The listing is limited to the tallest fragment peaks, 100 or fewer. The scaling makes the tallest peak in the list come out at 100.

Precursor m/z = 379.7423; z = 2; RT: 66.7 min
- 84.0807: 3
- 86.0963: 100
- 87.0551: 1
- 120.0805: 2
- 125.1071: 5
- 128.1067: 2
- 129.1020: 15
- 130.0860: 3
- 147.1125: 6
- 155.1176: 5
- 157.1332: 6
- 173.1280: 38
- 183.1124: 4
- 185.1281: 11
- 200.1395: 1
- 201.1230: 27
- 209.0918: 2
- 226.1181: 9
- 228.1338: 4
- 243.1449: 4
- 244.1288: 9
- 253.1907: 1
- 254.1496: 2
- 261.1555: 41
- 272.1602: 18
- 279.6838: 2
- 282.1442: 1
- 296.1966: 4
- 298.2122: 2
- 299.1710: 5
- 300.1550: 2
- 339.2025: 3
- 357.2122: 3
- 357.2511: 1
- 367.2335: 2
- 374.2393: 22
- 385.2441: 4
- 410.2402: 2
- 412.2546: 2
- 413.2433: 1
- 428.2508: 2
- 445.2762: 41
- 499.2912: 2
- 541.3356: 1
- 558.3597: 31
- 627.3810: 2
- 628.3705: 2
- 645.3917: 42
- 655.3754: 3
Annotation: 86.0963: imm L/I | 645.3917: y6+ | 445.2762: y4+ | 261.1555: y2+ | 173.1280: a2+ | 558.3597: y5+ | 201.1230: b2+ | 374.2393: y3+ | 272.1602: internal SIA | 129.1020: y1-H2O+ | 185.1281: internal IA | 244.1288: y2-NH3+ | 147.1125: y1+ | 157.1332: internal IA-CO | 299.1710: internal ALN | 296.1966: b3-H2O+ | 385.2441: b4+ | 183.1124: b2-H2O+ | 228.1338: internal LN | 243.1449: y2-H2O+ | 84.0807: imm K-NH3 | 357.2122: y3-NH3+ | 130.0860: y1-NH3+ | 298.2122: internal IAL | 627.3810: y6-H2O+ | 254.1496: internal SIA-H2O | 628.3705: y6-NH3+ | 412.2546: internal IALN | 279.6838: y5++ | 367.2335: b4-H2O+ | 428.2508: y4-NH3+ | 541.3356: y5-NH3+ | 357.2511: a4+ | 200.1395: internal LN-CO | 87.0551: imm N
Ranking:
* LSIALNK: 99%
Chemical formula: C34H63N9O10; Error: +0.3 ppm; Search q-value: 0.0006; Neutral mass: 757.470 Da; Order not fixed by the main ion series: none

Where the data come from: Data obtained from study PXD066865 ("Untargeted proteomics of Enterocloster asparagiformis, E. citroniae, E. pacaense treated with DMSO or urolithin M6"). The sample: material: cell lysate; treatment: vehicle (DMSO); time: 4 h. Peptides were generated by digestion with trypsin. Spectra from Orbitrap Fusion.